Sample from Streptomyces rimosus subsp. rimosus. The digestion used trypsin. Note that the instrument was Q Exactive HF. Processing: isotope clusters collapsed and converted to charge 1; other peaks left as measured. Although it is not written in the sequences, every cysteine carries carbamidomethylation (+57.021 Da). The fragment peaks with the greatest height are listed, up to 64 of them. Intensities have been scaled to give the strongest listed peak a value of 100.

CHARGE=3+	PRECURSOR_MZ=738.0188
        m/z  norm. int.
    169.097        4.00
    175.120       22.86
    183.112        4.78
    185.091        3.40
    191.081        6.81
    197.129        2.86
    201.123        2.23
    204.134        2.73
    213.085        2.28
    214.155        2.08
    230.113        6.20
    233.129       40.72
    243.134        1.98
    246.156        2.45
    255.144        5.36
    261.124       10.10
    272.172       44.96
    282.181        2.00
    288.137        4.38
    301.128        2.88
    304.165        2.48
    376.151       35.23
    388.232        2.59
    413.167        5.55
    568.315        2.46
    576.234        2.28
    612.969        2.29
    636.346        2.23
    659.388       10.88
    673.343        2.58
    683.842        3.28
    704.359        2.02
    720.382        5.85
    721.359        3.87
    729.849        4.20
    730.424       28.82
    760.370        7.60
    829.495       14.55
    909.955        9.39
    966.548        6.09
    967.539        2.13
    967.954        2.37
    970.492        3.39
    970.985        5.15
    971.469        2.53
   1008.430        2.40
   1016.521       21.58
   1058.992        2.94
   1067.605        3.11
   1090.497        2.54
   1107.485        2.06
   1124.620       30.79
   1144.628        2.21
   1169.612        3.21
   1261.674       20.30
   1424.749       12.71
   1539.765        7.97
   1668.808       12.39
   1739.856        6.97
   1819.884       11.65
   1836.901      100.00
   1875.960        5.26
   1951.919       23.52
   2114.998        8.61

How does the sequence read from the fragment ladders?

In neutral form, the 3+ precursor at m/z 738.0188 has a mass of 2211.035 Da.

Start at 19.018 (water plus a proton) and follow the y series from the C-terminus:
y1 175.120: +156.102 = R
y2 246.156: +71.036 = A
y4 388.232: +142.076 = a gap consistent with A + A
y(n) 659.388: +271.156 = an unread stretch
y(n) 730.424: +71.036 = A
y(n) 829.495: +99.071 = V
y(n) 966.548: +137.053 = H
y(n) 1067.605: +101.057 = T
y(n) 1124.620: +57.015 = G
y(n) 1261.674: +137.054 = H
y(n) 1424.749: +163.075 = Y
y(n) 1539.765: +115.016 = D
y(n) 1668.808: +129.043 = E
y(n) 1739.856: +71.048 = A
y(n) 1836.901: +97.045 = P
y(n) 1951.919: +115.018 = D
y(n) 2114.998: +163.079 = Y
Subtracting the last y ion from MH+: 97.04 = P

b series, read from the N-terminus, starting from a proton (1.007):
b2 261.124: +260.117 = a gap (could be L/I + M(+15.99), or P + Y, in either order)
b3 376.151: +115.027 = D

Together the steps give PYDPAEDYHGTHVA<gap 271.156><gap 142.076>AR, with each open stretch written as its mass.

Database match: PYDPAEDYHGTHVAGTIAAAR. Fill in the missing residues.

GTI accounts for the 271.156 gap (calc. 271.153).
AA accounts for the 142.076 gap (calc. 142.074).
Peptide mass: 2211.034 Da (calculated).

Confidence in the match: 0.99
Ions assigned: {"y18": 1836.901, "a2": 233.129, "b3": 376.151, "y12": 1124.620, "y8": 730.424, "y19": 1951.919, "y1": 175.120, "y13": 1261.674, "y9": 829.495, "y14": 1424.749, "y16": 1668.808, "y18-NH3": 1819.884, "y7": 659.388, "b2": 261.124, "y18-H2O^2+": 909.955, "y20": 2114.998, "y15": 1539.765, "y17": 1739.856, "internal AGT": 230.113, "y10": 966.548, "internal DPAE": 413.167, "internal PA": 169.097, "y11": 1067.605, "internal YH": 301.128, "y4": 388.232, "y2": 246.156, "y19-NH3^2+": 967.954, "y18^3+": 612.969, "internal PAEDY": 576.234, "y14-NH3^2+": 704.359}